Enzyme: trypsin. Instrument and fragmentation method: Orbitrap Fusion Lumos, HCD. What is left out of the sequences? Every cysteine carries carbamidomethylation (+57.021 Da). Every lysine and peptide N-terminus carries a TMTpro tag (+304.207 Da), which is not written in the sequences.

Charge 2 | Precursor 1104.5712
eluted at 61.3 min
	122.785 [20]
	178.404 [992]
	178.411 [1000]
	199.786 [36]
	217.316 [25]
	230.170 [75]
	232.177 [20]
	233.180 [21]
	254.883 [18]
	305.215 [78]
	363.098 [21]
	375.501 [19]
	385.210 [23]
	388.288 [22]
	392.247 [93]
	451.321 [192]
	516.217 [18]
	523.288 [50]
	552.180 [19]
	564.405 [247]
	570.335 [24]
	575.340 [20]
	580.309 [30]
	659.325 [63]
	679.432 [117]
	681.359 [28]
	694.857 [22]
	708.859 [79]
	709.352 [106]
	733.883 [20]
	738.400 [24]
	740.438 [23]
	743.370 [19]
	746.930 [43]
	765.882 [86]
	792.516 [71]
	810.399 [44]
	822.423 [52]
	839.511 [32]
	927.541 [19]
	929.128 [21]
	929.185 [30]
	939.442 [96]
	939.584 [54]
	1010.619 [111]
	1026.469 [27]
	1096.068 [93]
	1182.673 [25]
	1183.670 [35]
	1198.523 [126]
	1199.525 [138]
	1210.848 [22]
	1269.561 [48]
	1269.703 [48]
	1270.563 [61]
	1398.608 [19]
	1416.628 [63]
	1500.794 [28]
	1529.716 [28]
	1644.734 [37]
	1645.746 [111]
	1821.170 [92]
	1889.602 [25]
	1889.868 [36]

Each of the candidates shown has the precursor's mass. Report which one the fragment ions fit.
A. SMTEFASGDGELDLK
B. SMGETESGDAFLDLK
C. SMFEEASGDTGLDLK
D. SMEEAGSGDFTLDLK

It is B, SMGETESGDAFLDLK. A count of matched b and y ions gives 9 for A, 20 for B, 9 for C and 9 for D.

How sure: very high
What each peak is: 305.215 -> cleaved tag; 392.247 -> b1; 451.321 -> y1; 523.288 -> b2; 564.405 -> y2; 580.309 -> b3; 679.432 -> y3; 681.359 -> a4; 709.352 -> b4; 792.516 -> y4; 810.399 -> b5; 939.442 -> b6; 939.584 -> y5; 1010.619 -> y6; 1026.469 -> b7; 1096.068 -> precursor-NH3^2; 1182.673 -> y8; 1183.670 -> y8+i; 1198.523 -> b9; 1199.525 -> b9+i; 1269.561 -> b10; 1269.703 -> y9; 1270.563 -> b10+i; 1398.608 -> b11-H2O; 1416.628 -> b11; 1529.716 -> b12; 1644.734 -> b13